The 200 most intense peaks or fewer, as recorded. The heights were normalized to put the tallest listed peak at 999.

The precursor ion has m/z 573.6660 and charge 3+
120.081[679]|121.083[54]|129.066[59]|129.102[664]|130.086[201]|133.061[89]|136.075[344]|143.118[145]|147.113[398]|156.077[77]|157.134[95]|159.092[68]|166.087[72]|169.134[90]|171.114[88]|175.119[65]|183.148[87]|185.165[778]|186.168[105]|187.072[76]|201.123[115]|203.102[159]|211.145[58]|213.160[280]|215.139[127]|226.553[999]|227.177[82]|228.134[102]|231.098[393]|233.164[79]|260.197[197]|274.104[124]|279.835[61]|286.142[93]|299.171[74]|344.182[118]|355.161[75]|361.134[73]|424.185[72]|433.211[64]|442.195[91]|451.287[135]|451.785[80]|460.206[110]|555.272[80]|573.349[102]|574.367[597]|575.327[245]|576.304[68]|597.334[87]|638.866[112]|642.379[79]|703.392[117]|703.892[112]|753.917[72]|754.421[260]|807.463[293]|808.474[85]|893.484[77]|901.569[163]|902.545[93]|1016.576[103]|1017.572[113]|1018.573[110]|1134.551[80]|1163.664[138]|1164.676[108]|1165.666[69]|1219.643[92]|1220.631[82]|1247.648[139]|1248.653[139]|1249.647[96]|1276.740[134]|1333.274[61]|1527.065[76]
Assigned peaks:
147.11	y1 +K
260.20	y2 +I
901.57	y8
451.29	y8^2+
1016.58	y9 +D
1163.66	y10 +F
1276.74	y11 +L
638.87	y11^2+
753.92	y13^2+ +TE
213.16	b2 +VI
703.39	b6
129.10	y1-H2O
130.09	y1-NH3
185.17	a2
344.18	int. ITE
120.08	immonium F
121.08	immonium F iso1
186.17	a2 iso1
451.79	y8^2+ iso1
1017.57	y9 iso1
1018.57	y9 iso2
1164.68	y10 iso1
Suggested sequence: VITELFDFRPGAIIK
How sure: near certain, 99%
Also possible: -
Modified residues: none | Calculated monoisotopic mass: 1717.9767 Da | Bonds covered: 7 of 14 | Neutral mass: 1717.976 Da | Order taken from the database: V1-I2, T3-E4, F8-I13

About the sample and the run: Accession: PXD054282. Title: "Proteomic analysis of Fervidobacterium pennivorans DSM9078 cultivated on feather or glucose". Organism: Fervidobacterium pennivorans DSM 9078. Recorded for this sample: strain: DSM 9078; genome: CP003260. Proteins were cut into peptides with trypsin. The instrument in this experiment was Orbitrap Exploris 480.